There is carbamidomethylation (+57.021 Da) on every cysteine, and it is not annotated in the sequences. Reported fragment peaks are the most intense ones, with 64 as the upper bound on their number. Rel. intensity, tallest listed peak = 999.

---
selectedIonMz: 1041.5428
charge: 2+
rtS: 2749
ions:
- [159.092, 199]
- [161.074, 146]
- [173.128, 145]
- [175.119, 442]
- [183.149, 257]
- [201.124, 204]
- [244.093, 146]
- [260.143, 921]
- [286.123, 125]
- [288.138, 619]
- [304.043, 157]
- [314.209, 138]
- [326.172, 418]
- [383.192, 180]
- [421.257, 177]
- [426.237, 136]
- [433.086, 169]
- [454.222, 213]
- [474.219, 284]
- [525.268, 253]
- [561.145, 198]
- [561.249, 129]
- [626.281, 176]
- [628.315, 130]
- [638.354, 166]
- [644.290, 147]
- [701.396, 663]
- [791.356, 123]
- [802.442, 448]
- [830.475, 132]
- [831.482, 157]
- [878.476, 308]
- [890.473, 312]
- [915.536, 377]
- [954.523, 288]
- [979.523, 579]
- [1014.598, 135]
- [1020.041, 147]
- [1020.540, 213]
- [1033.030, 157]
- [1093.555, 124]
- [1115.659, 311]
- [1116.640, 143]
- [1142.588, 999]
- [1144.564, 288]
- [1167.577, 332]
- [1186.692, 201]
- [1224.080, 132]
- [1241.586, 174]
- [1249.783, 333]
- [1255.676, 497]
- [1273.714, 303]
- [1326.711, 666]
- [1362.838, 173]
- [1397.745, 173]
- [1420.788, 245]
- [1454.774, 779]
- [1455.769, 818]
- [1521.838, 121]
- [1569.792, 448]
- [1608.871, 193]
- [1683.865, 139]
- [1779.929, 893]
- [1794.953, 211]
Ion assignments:
y1	175.119
internal DGA	244.093
b2-17	286.123
internal PLD	326.172
internal PLDG	383.192
y3	421.257
internal PLDGAA	525.268
b5	628.315
y8	878.476
y17^2+	890.473
y18^2+	954.523
y9	979.523
prec-17^2+	1033.030
y10	1142.588
y11	1255.676
y12	1326.711
y13	1397.745
y14	1454.774
y14 13C	1455.769
y15	1569.792
y17	1779.929
Shortlist:
1. [Carbamyl]-MKPLDGAALYTGSALEFVR (confidence 85%)
Modified residues: carbamylation on the N-terminus
Elemental formula: C93H148N24O28S
Error: +4.6 ppm
Share of listed intensity explained: 46%
Order taken from the database: P3-L4, G12-E16, F17-V18

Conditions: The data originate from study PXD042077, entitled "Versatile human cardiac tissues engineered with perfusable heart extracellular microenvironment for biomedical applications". The sample material stems from Sus scrofa domesticus. Decellularized porcine heart extracellular matrix (HEM) hydrogel, used as a scaffold for engineered human cardiac tissues, was profiled by bottom-up proteomics. The design tests reproducibility across production batches from one donor (A#1–A#3) and across different donor hearts (A, B, C). Conditions of this sample: material: decellularized heart extracellular matrix hydrogel. Proteolysis: trypsin. Fragmentation by HCD; spectra measured on Q Exactive HF.